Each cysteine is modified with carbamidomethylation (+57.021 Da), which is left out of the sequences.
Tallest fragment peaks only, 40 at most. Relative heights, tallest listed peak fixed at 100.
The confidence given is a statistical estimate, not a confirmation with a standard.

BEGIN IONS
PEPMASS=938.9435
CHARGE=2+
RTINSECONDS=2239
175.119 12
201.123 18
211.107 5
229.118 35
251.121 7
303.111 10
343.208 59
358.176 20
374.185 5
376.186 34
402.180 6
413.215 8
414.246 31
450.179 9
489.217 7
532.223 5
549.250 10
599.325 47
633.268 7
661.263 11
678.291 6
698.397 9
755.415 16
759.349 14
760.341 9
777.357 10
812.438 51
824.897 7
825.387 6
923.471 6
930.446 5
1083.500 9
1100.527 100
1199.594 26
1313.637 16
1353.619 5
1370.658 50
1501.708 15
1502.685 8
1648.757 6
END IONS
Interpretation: EVFMGNVCQGGVGQAPAR
ID confidence: very high
PTMs: only the fixed ones; Molecular formula: C78H125N25O25S2; Theoretical neutral mass: 1875.8720 Da; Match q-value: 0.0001; From protein: acetyl-CoA C-acetyltransferase (PSYICH_LOCUS9328, A0A9P0CYT3); Position in protein: 70-87; Neutral mass: 1875.872 Da; Residues whose order the peaks leave open: E1-V2, C8-Q9, G13-Q14, P16-A17
Fragment assignments: 175.12: y1+, 201.12: a2+, 211.11: b2-H2O+, 229.12: b2+, 303.11: internal MGN, 343.21: y3+, 358.18: b3-H2O+, 376.19: b3+, 402.18: internal MGNV, 414.25: y4+, 450.18: internal FMGN, 489.22: b4-H2O+, 599.33: y6+, 661.26: b6-NH3+, 678.29: b6+, 698.40: y7+, 755.42: y8+, 759.35: b7-H2O+, 777.36: b7+, 812.44: y9+, 923.47: y10-NH3+, 1083.50: y11-NH3+, 1100.53: y11+, 1199.59: y12+, 1313.64: y13+, 1370.66: y14+, 1501.71: y15+, 1648.76: y16+

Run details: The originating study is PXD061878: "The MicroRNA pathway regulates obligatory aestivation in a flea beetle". Sample organism: Psylliodes chrysocephalus. Recorded for this sample: material: whole body, adult females (pool of 4). Digestion of the proteins employed trypsin. These are HCD spectra acquired on Q Exactive.